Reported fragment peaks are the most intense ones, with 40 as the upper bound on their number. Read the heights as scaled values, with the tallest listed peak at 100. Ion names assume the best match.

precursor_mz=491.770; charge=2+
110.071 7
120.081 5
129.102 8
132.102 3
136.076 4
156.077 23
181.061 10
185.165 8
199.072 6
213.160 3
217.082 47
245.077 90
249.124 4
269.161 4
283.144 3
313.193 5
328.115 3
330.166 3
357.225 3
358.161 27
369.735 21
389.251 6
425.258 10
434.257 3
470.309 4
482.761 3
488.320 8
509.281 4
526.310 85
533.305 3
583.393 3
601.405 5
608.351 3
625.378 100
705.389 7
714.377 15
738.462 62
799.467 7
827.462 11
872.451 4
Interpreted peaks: 110.07: imm(H), 156.08: y1, 185.17: int. LV-CO, 213.16: int. LV, 217.08: a2, 245.08: b2, 269.16: y2, 313.19: y5^2+, 330.17: a3, 357.23: int. VTR, 358.16: b3, 369.74: y6^2+, 425.26: y3, 434.26: y7^2+, 470.31: int. LVTR, 482.76: precursor-H2O^2+, 509.28: y4-NH3, 526.31: y4, 608.35: y5-NH3, 625.38: y5, 714.38: b6, 738.46: y6, 799.47: a7, 827.46: b7
Best candidate: DELVTRIH
Est. probability: 0.99
Chemical formula: C42H71N13O14 | Calculated mass: 981.5243 Da | Explained intensity: 87% | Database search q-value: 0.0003 | From protein: UBX domain-containing protein 4 (UBXN4, Q92575) | Residues: 100-107 | Protein's organism: Homo sapiens | Stretches of unproven order: none

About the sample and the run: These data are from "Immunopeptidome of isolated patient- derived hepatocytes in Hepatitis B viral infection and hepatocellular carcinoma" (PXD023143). The sample was taken from Homo sapiens. The peptides were analyzed without enzymatic digestion. Spectra from Orbitrap Fusion Lumos, fragmentation method HCD.